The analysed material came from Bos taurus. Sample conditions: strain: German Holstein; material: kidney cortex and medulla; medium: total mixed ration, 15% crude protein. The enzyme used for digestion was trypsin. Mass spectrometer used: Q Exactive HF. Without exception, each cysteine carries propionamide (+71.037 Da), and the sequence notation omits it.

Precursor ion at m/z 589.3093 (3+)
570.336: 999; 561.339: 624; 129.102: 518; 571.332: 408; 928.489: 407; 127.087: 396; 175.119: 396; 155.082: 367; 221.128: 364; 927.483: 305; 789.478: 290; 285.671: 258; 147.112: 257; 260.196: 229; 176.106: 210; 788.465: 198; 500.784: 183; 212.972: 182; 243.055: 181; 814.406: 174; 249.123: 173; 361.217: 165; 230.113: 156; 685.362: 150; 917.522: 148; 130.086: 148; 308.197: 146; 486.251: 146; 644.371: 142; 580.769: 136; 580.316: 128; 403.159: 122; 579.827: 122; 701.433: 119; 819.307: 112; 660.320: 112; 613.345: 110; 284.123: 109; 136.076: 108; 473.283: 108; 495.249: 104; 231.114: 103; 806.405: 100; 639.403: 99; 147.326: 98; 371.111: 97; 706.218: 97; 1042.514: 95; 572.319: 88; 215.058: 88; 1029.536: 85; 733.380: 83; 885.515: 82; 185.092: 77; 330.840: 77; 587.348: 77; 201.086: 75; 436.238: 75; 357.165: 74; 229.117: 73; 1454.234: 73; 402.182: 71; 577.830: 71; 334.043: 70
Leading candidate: GPEQEAVKLEDPGGLAR
ID confidence: 0.99
Monoisotopic mass: 1764.9006 Da | Precursor error: +3.1 ppm | Intensity explained: 30% | Species: Bos taurus | Order not fixed by the main ion series: G1-P2, Q4-E5, V7-K8, G13-A16
What each peak is: 127.087 a2 | 155.082 b2 | 175.119 y1 | 284.123 b3 | 285.671 y6^2 | 473.283 y5 | 570.336 y6 | 577.830 y11^2 | 613.345 y12^2 | 685.362 y7 | 733.380 y14-NH3^2 | 814.406 y8 | 927.483 y9